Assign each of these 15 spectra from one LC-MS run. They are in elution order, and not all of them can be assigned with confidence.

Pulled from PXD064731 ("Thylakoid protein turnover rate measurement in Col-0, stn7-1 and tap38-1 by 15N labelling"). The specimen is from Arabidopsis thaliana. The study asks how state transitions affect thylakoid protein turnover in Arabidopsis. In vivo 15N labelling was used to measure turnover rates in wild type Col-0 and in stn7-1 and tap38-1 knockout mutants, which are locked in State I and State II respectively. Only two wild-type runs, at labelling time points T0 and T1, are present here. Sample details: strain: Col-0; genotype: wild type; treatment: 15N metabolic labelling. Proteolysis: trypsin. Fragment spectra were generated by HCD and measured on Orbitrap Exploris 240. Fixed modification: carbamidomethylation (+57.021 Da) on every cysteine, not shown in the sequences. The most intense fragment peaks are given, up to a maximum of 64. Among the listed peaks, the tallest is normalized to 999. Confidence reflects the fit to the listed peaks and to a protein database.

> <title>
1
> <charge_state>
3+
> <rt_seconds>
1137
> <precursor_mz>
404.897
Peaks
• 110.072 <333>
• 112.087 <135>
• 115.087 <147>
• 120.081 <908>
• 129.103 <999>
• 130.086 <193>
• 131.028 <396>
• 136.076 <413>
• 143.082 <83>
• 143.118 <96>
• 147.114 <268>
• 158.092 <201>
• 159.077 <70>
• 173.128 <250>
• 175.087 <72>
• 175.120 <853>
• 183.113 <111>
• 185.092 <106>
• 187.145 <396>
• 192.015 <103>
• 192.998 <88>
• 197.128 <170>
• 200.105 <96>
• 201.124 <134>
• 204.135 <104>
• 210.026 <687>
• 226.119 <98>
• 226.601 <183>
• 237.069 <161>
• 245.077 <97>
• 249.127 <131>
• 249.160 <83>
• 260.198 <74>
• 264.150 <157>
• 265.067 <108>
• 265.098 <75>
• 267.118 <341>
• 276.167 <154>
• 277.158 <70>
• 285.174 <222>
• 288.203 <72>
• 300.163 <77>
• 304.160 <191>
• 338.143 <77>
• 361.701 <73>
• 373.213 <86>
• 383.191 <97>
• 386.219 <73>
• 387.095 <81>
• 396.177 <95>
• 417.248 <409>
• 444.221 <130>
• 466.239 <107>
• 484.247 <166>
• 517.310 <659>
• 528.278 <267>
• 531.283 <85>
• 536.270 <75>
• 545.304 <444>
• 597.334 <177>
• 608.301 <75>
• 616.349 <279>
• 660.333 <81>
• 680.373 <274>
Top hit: GNKPSIAQIER [99%]
Share of listed intensity explained: 26%; From protein: Probable NAD(P)H dehydrogenase subunit CRR3, chloroplastic (CRR3, Q9ZVE7); Precursor neutral mass: 1211.669 Da
Peak identities:
mz,ion
112.087,imm. R-17
158.092,y1-17
175.120,y1
264.150,y4-18^2
300.163,b3
304.160,y2
417.248,y3
466.239,b5-18
484.247,b5
528.278,y4-17
545.304,y4
597.334,b6
616.349,y5

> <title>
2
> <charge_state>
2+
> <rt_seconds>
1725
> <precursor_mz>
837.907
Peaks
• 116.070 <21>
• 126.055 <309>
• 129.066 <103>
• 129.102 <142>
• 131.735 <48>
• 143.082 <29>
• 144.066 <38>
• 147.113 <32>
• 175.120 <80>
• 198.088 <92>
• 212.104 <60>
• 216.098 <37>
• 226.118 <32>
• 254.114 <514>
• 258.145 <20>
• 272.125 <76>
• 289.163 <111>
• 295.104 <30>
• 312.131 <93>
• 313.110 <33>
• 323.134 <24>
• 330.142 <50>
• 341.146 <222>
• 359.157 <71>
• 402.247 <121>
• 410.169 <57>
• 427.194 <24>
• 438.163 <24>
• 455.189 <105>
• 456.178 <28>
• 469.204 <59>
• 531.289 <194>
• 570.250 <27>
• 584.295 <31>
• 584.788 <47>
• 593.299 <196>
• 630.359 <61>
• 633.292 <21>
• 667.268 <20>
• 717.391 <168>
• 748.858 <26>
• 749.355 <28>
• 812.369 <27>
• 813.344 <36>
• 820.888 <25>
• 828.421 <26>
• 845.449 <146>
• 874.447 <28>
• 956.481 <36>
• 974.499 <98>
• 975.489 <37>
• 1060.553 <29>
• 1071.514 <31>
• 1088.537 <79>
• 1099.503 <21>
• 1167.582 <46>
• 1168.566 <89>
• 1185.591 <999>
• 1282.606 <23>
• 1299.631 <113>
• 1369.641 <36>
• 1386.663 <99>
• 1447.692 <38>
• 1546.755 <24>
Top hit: VQEEEKIREEEEK [35%]; else DGVSVPRGDSVVECAK [5%]; else anything else [60%]
The evidence is split between these peptides.
Precursor neutral mass: 1673.799 Da
Peak identities under the best match:
mz,ion
129.102,y1-18
147.113,y1
258.145,y2-18
1060.553,y8
1447.692,y11

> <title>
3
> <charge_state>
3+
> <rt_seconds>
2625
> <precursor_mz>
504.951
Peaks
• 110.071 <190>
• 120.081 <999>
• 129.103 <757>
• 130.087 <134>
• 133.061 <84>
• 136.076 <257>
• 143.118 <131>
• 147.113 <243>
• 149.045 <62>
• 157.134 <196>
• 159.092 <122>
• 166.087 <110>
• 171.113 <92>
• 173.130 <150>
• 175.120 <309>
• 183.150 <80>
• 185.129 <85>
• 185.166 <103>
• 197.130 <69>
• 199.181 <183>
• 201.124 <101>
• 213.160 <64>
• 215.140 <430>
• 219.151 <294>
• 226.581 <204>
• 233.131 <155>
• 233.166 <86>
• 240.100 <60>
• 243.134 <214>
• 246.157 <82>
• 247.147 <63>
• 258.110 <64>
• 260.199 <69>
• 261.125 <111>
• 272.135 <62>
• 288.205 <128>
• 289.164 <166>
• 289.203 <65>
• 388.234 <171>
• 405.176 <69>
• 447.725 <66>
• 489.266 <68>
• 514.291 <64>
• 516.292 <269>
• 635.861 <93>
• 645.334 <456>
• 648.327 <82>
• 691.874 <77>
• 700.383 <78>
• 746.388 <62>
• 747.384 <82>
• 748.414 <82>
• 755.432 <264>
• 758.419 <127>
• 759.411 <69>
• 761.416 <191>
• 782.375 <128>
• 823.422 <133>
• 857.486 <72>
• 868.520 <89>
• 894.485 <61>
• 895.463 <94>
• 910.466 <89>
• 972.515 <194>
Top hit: LEGLKDVIEQVNR [99%]
Share of listed intensity explained: 31%; Precursor neutral mass: 1511.831 Da
Peak identities:
mz,ion
175.120,y1
215.140,a2
243.134,b2
272.135,y2-17
289.164,y2
388.234,y3
516.292,y4
635.861,y11^2
645.334,y5
691.874,y12-17^2
700.383,y12^2
755.432,b7
758.419,y6
857.486,y7
868.520,b8
972.515,y8

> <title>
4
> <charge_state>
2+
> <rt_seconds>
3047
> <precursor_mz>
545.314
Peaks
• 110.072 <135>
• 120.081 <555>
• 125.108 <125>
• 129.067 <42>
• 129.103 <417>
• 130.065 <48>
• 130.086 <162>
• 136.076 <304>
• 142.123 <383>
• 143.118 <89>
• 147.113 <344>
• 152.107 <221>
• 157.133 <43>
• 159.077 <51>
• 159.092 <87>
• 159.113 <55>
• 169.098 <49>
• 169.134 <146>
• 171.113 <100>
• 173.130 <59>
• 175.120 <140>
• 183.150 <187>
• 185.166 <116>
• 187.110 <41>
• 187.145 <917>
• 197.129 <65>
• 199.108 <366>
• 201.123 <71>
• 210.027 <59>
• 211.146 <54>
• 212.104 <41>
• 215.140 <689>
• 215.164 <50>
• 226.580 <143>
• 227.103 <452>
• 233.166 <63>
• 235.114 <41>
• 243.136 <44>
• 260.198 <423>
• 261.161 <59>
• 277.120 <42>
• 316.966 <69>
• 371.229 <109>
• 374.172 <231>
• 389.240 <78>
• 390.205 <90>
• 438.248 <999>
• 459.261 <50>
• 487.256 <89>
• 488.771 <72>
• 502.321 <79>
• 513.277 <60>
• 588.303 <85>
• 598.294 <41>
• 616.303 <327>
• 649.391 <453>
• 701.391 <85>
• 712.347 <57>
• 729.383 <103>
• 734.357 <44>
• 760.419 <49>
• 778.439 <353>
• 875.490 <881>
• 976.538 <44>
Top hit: LTPEFLELK [99%]
Share of listed intensity explained: 74%; Precursor neutral mass: 1088.613 Da
Peak identities:
mz,ion
120.081,imm. F
129.103,y1-18
130.086,y1-17
147.113,y1
171.113,TP-28 internal
187.145,a2
197.129,b2-18
199.108,TP internal
215.140,b2
227.103,PE internal
233.166,FL-28 internal
243.136,LE internal
260.198,y2
261.161,FL internal
277.120,EF internal
371.229,y3-18
374.172,PEF internal
389.240,y3
390.205,EFL internal
438.248,y7^2
487.256,PEFL internal
488.771,y8^2
502.321,y4
588.303,b5
616.303,PEFLE internal
649.391,y5
701.391,b6
729.383,PEFLEL internal
760.419,y6-18
778.439,y6
875.490,y7
976.538,y8

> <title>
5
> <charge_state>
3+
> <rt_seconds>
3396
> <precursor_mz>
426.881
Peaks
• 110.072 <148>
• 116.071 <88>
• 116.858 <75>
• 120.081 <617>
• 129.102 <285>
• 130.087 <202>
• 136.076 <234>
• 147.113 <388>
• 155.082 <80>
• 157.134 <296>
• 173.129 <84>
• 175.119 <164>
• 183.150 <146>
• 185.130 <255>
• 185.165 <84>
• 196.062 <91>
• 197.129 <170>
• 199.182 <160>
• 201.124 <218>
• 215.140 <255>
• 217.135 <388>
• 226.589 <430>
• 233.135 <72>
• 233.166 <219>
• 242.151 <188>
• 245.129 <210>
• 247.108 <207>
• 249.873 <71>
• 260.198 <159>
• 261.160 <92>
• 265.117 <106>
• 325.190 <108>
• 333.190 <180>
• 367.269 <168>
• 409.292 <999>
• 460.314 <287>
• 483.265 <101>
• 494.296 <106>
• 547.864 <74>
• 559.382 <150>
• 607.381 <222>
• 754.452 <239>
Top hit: not identified
Precursor neutral mass: 1277.621 Da

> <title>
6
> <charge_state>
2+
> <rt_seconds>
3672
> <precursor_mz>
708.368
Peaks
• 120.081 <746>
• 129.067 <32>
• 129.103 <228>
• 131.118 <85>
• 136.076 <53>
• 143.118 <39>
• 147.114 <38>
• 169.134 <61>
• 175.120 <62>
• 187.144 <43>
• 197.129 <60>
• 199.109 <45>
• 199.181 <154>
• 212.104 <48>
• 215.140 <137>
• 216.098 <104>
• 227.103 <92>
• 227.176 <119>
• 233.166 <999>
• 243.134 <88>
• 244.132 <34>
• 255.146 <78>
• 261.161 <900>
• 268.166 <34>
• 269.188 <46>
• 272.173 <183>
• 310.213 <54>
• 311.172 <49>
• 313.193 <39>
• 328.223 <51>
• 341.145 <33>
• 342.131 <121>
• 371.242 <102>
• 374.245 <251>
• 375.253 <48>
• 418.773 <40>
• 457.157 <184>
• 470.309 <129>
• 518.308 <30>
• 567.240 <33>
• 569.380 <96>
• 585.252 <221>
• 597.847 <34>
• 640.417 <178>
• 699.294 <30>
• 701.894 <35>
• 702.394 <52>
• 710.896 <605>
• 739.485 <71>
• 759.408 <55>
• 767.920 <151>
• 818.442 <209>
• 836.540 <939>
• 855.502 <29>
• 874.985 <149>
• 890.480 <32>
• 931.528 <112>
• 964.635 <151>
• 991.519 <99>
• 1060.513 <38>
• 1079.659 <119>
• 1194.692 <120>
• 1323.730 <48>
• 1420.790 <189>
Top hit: LEIDTYYPVFR [90%]
Share of listed intensity explained: 13%; Precursor neutral mass: 1414.721 Da
Peak identities:
mz,ion
120.081,imm. F
136.076,imm. Y
175.120,y1
215.140,a2
243.134,b2
328.223,a3
518.308,y4
1060.513,y8
Likely interfering peptide: LFLLTNPEDDKPVAVVVPR, charge 3, m/z 708.07; its peaks: b2 261.161, y2 272.173, y3 371.242, b3 374.245, y4 470.309, y5 569.380, y6 640.417, y7 739.485, y8 836.540, y9 964.635, y10 1079.659, y11 1194.692, y12 1323.730

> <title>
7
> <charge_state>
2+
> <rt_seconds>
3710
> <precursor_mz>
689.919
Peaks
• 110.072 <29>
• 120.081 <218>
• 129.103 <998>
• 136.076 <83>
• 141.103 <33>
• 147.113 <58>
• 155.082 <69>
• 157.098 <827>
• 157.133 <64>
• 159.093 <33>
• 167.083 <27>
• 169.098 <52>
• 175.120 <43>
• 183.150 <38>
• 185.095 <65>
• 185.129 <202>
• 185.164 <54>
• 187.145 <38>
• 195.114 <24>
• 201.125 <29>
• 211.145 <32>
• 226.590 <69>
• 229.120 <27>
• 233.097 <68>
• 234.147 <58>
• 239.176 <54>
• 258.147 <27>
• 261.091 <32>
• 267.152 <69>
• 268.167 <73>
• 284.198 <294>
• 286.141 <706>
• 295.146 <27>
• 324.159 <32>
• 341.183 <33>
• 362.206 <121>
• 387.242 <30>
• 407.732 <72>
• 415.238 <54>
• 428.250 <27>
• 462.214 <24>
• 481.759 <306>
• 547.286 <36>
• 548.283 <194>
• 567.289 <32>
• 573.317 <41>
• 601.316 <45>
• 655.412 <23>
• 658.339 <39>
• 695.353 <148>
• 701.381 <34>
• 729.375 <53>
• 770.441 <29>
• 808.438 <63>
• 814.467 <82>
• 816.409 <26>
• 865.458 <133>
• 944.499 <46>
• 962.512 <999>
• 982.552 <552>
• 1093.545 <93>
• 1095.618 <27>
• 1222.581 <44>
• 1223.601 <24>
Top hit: ALVIPAPAVCLVR [90%]
Share of listed intensity explained: 16%; Precursor neutral mass: 1377.823 Da
Peak identities:
mz,ion
157.133,a2
175.120,y1
185.129,b2
284.198,b3
407.732,y7^2
814.467,y7
982.552,y9
Likely interfering peptide: GVEMPGLFWGASK, charge 2, m/z 689.85; its peaks: y1 147.113, b2 157.098, y2 234.147, b3 286.141, y4 362.206, y5 548.283, y6 695.353, y7 808.438, y8 865.458, y9 962.512

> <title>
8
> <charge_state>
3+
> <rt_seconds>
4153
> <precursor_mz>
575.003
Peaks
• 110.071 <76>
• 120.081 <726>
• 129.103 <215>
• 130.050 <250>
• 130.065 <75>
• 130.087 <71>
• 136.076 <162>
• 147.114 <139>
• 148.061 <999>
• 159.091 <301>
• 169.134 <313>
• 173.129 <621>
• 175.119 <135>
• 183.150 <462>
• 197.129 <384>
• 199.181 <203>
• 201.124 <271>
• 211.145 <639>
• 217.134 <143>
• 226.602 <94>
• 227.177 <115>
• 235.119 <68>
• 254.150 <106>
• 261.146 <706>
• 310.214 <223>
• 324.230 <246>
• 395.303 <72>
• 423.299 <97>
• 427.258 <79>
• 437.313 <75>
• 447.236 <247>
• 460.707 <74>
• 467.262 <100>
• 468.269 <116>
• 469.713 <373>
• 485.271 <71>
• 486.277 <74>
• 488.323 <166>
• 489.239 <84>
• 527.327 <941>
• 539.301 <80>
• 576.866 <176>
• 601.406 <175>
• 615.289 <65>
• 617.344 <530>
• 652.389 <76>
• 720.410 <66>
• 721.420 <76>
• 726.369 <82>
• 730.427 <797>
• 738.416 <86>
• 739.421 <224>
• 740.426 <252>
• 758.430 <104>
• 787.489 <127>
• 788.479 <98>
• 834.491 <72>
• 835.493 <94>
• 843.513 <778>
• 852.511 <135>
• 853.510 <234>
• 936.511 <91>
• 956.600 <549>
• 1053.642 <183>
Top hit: KLPEEEPLWLSLLR [80%]; else anything else [20%]
Precursor neutral mass: 1721.987 Da
Peak identities:
mz,ion
159.091,imm. W
175.119,y1
488.323,y4
601.406,y5
726.369,b6
787.489,y6
936.511,b8

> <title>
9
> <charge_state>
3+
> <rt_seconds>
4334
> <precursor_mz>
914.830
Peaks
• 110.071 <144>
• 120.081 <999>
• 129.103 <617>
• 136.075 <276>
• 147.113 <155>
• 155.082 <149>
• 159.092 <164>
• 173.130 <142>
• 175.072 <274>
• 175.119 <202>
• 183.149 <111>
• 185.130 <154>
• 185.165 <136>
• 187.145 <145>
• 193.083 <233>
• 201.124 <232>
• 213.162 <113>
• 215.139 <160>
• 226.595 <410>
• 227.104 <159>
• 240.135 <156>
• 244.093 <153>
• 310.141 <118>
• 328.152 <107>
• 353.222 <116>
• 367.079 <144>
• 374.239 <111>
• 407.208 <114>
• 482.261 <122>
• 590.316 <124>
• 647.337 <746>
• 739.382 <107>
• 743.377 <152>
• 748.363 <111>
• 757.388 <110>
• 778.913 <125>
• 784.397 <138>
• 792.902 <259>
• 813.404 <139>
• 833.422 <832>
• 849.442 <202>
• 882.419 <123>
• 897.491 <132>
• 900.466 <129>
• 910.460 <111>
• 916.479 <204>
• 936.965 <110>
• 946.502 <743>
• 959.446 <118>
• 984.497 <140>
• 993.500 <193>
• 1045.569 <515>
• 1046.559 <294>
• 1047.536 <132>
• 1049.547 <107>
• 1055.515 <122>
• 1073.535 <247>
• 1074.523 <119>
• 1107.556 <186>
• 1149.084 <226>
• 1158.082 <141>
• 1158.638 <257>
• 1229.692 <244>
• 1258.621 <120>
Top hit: [-17.0265]-QKLENEGKYPETIALVLWGTDNIK [90%]
Share of listed intensity explained: 53%; Precursor neutral mass: 2741.468 Da
Peak identities:
mz,ion
129.103,y1-18
136.075,imm. Y
147.113,y1
159.092,imm. W
185.130,IA internal
185.165,LV-28 internal
187.145,TI-28 internal
213.162,LV internal
215.139,TI internal
227.104,PE internal
240.135,b2
244.093,EN internal
310.141,PET-18 internal
328.152,PET internal
353.222,b3
374.239,y3
482.261,b4
590.316,y5
647.337,y6
757.388,b13^2
784.397,b14-17^2
792.902,b14^2
833.422,y7
849.442,b15^2
910.460,b8
946.502,y8
1045.569,y9
1055.515,b9-18
1073.535,b9
1229.692,y11

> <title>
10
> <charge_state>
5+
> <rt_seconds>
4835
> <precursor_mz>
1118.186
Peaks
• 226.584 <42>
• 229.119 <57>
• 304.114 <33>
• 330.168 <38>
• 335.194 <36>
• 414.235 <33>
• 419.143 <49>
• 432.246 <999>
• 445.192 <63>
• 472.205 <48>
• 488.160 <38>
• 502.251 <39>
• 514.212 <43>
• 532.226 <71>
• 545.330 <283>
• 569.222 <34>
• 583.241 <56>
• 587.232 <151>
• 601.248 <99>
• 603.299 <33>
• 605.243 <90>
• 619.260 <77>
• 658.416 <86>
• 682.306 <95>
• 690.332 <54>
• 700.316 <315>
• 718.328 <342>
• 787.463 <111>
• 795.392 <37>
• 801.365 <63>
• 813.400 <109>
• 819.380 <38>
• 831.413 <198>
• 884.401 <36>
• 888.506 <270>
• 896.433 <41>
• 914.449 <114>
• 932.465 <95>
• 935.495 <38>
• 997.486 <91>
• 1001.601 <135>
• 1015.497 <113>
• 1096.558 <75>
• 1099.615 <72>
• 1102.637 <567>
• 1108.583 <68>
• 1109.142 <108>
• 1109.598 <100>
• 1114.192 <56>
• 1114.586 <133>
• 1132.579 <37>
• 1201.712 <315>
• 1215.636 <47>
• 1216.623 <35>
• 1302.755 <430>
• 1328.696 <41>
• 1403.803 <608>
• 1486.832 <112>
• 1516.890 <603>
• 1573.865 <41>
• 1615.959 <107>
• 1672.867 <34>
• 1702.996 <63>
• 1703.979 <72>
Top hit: no reliable match
Precursor neutral mass: 5585.894 Da
A peptide near this m/z would explain some peaks: IDTDSSVLTTVTLTEILPSTK, charge 2, m/z 1117.61; its peaks: b2 229.119, b3 330.168, y3 335.194, y4 432.246, b4 445.192, b5 532.226, y5 545.330, b6 619.260, y6 658.416, b7 718.328, b8 831.413, y8 888.506, y10 1102.637, b11 1132.579, y11 1201.712, y12 1302.755, y13 1403.803, y14 1516.890, y15 1615.959

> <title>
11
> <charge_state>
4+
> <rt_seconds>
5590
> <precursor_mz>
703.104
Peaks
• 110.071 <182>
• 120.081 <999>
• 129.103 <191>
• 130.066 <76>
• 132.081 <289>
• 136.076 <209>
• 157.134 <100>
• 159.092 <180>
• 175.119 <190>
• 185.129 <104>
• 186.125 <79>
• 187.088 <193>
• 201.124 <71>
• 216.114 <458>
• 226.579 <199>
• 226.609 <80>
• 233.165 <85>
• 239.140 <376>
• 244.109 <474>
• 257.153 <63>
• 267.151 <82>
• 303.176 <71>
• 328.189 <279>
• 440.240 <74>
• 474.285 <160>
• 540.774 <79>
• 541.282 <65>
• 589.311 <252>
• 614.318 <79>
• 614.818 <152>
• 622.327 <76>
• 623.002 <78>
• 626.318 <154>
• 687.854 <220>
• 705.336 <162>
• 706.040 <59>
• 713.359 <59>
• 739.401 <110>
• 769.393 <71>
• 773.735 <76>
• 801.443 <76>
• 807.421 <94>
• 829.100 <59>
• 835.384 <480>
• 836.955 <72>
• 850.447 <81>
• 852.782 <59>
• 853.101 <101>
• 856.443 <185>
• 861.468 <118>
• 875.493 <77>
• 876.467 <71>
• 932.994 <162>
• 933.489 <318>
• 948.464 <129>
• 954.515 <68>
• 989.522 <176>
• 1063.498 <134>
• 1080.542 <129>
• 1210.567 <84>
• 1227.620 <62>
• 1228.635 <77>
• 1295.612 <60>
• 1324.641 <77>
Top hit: GWFTFGHASFALLFFFGHIWHGAR [90%]
Share of listed intensity explained: 40%; From protein: Photosystem II CP47 reaction center protein (psbB, P56777); Precursor neutral mass: 2808.387 Da
Peak identities:
mz,ion
110.071,imm. H
120.081,imm. F
159.092,imm. W
175.119,y1
216.114,a2
244.109,b2
303.176,y3
440.240,y4
540.774,y9^2
614.318,y10^2
626.318,y5
687.854,y11^2
739.401,y6
876.467,y7
933.489,y8
1080.542,y9
1210.567,y10-17
1227.620,y10

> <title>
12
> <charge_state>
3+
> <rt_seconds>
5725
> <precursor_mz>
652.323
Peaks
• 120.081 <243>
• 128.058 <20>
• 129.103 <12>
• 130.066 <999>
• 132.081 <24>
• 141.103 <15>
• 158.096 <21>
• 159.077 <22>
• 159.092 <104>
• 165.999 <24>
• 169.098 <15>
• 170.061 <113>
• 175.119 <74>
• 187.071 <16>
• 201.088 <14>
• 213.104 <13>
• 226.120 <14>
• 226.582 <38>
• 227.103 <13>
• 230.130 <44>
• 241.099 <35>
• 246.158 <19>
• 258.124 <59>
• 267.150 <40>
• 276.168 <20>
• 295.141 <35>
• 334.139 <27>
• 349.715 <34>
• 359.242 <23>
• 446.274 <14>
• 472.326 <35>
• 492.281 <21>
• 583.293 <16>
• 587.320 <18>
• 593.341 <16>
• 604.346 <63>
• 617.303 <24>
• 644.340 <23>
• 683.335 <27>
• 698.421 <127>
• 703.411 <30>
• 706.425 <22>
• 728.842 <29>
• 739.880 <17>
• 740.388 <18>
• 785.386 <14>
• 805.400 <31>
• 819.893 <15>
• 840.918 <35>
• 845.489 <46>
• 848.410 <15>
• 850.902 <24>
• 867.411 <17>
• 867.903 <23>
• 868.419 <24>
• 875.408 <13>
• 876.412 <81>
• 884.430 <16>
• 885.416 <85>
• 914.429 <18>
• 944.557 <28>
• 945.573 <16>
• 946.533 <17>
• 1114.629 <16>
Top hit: none found
Precursor neutral mass: 1953.947 Da

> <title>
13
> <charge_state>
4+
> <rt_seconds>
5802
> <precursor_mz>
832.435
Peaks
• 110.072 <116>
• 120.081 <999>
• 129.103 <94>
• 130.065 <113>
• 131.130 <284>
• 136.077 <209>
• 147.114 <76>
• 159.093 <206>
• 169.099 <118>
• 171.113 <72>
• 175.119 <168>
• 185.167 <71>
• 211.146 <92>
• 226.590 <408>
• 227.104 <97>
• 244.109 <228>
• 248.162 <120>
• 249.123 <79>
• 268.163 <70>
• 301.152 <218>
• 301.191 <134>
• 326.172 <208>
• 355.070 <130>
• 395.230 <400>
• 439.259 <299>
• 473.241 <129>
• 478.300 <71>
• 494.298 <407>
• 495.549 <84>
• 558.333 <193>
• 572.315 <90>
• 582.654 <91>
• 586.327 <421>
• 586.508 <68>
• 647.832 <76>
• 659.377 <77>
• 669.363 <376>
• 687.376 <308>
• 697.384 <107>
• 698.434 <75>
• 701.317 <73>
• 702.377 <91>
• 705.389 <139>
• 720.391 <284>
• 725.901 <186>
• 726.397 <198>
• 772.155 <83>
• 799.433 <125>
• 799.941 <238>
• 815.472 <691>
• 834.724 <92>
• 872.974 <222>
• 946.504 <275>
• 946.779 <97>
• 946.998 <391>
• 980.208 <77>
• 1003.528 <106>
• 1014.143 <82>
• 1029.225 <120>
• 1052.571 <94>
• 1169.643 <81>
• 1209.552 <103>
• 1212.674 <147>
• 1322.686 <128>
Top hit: GWFTFGHASFALLFFFGHIWHGARTLFR [90%]
Share of listed intensity explained: 31%; From protein: Photosystem II CP47 reaction center protein (psbB, P56777); Precursor neutral mass: 3325.711 Da
Peak identities:
mz,ion
110.072,imm. H
120.081,imm. F
159.093,imm. W
175.119,y1
244.109,b2
572.315,y9^2
697.384,y11^2
725.901,y12^2
726.397,y12^2 13C
799.433,y13^2
799.941,y13^2 13C
872.974,y14^2
946.504,y15^2
946.998,y15^2 13C
1209.552,b11

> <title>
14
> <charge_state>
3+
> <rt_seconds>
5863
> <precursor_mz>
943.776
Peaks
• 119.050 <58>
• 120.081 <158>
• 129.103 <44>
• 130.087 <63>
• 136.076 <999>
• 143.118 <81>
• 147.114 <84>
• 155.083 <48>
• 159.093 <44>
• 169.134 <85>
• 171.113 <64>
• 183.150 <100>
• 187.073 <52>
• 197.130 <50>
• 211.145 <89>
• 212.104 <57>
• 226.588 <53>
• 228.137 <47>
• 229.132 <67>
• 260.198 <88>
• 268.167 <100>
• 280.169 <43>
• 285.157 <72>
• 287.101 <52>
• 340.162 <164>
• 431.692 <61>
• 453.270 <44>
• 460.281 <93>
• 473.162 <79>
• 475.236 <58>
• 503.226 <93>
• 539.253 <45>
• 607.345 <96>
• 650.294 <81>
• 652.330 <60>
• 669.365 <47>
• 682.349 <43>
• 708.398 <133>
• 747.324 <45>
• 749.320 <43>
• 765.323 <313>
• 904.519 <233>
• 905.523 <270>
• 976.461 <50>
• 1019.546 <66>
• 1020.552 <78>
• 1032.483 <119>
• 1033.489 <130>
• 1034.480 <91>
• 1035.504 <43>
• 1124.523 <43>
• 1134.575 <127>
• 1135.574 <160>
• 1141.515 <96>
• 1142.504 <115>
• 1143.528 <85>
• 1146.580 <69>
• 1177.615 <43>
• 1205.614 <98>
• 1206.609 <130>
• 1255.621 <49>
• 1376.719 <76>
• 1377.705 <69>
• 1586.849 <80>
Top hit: no peptide assigned
Precursor neutral mass: 2828.306 Da
A peptide near this m/z would explain some peaks: INGLDGVGEGNDLYPGGQYFDPLGLADDPVTFAELK, charge 4, m/z 942.46; its peaks: y1 147.114, b2 228.137, y2 260.198, b3 285.157, y5 607.345, y8 904.519, y9 1019.546, y10 1134.575, b12 1141.515

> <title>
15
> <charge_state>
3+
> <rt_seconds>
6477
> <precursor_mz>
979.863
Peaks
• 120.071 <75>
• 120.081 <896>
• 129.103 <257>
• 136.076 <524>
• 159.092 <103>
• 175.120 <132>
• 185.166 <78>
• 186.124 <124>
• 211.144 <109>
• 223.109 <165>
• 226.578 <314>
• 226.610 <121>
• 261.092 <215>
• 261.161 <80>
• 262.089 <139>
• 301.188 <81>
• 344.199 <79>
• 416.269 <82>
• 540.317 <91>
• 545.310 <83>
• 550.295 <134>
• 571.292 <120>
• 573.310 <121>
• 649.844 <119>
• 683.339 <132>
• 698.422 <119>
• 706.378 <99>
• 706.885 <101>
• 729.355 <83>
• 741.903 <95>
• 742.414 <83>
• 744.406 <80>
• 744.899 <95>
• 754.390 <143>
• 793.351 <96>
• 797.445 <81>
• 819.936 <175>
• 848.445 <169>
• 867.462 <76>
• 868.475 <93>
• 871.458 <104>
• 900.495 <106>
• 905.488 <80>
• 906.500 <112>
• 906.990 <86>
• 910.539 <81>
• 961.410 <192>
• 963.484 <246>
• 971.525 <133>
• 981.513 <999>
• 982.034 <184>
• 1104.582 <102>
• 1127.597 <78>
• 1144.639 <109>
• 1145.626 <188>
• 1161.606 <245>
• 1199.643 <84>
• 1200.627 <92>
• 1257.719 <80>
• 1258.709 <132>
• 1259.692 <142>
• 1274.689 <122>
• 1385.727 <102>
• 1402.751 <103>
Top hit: LVGLAHFSVGYIFTYAAFLIASTSGKFG [60%]; else anything else [40%]
Precursor neutral mass: 2936.567 Da
Peak identities:
mz,ion
120.081,imm. F
136.076,imm. Y
185.166,a2
223.109,y2
683.339,y7
744.406,b14-18^2
867.462,y9